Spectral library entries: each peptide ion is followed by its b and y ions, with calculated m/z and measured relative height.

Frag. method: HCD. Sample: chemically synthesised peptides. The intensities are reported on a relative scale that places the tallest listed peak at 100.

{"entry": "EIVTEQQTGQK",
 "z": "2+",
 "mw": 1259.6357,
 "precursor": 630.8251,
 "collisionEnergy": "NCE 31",
 "peak_mz": [147.113, 243.134, 275.171, 332.193, 342.202, 409.704, 433.241, 443.250, 460.228, 509.762, 561.299, 572.293, 689.358, 818.400, 919.448, 1018.516],
 "height": [19, 74, 2, 17, 10, 2, 23, 4, 14, 12, 15, 3, 37, 48, 100, 56],
 "ion": ["y1", "b2", "y2", "y3", "b3", "y7++", "y4", "b4", "y8++", "y9++", "y5", "b5", "y6", "y7", "y8", "y9"]}

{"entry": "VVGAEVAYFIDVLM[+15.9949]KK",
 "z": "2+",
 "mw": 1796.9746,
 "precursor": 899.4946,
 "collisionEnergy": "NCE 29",
 "peak_mz": [147.113, 199.144, 256.166, 275.208, 327.203, 422.243, 456.245, 535.327, 555.314, 622.341, 626.351, 634.396, 671.876, 736.397, 749.423, 771.915, 789.414, 800.426, 849.960, 862.507, 936.483, 1009.575, 1049.567, 1164.594, 1172.638, 1243.676, 1342.744, 1471.786, 1599.845],
 "height": [10, 25, 34, 7, 19, 15, 64, 21, 30, 5, 26, 25, 7, 11, 25, 9, 11, 52, 12, 31, 8, 64, 3, 3, 79, 100, 38, 22, 25],
 "ion": ["y1", "b2", "b3", "y2", "b4", "y3", "b5", "y4", "b6", "y10++", "b7", "y5", "y11++", "y12++", "y6", "y13++", "b8", "y14++", "y15++", "y7", "b9", "y8", "b10", "b11", "y9", "y10", "y11", "y12", "y14"]}

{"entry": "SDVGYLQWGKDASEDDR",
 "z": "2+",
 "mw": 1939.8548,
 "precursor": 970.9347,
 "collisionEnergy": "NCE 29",
 "peak_mz": [175.119, 290.146, 359.156, 522.219, 534.215, 621.247, 635.304, 653.787, 692.285, 710.329, 763.362, 791.860, 807.312, 820.371, 869.905, 935.406, 949.441, 992.428, 1178.507, 1249.585, 1306.566, 1419.650, 1639.735, 1651.724, 1766.750],
 "height": [40, 61, 23, 24, 10, 11, 18, 11, 46, 36, 20, 16, 37, 49, 100, 17, 15, 95, 92, 14, 45, 32, 9, 17, 11],
 "ion": ["y1", "y2", "b4", "b5", "y4", "y5", "b6", "y11++", "y6", "y12++", "b7", "y13++", "y7", "y14++", "y15++", "y8", "b8", "y9", "y10", "b11", "y11", "y12", "y14", "b15", "b16"]}

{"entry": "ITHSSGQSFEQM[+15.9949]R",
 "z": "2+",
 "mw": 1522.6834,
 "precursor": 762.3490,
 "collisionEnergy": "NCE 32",
 "peak_mz": [175.119, 215.139, 322.154, 352.198, 439.230, 450.213, 526.262, 579.255, 583.283, 586.754, 655.283, 705.807, 711.342, 726.324, 798.374, 813.356, 941.415, 945.442, 998.436, 1074.485, 1085.468, 1172.500, 1202.544, 1309.559],
 "height": [9, 5, 2, 42, 19, 8, 5, 7, 4, 2, 100, 33, 7, 7, 4, 16, 6, 2, 23, 5, 40, 64, 1, 9],
 "ion": ["y1", "b2", "y2", "b3", "b4", "y3", "b5", "y4", "b6", "y10++", "y11++", "y12++", "b7", "y5", "b8", "y6", "y7", "b9", "y8", "b10", "y9", "y10", "b11", "y11"]}

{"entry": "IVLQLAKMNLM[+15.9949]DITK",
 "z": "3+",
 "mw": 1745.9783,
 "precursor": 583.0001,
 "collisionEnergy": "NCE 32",
 "peak_mz": [147.113, 213.160, 248.160, 326.244, 361.245, 454.302, 476.271, 555.288, 590.807, 623.307, 647.349, 693.878, 711.378, 767.920, 817.454, 850.434, 981.474, 1109.569, 1180.606, 1293.691],
 "height": [24, 59, 20, 5, 10, 6, 6, 20, 17, 10, 56, 2, 31, 100, 30, 22, 26, 12, 14, 9],
 "ion": ["y1", "b2", "y2", "b3", "y3", "b4", "y4", "y9++", "y10++", "y5", "y11++", "b12++", "y12++", "y13++", "y14++", "y7", "y8", "y9", "y10", "y11"]}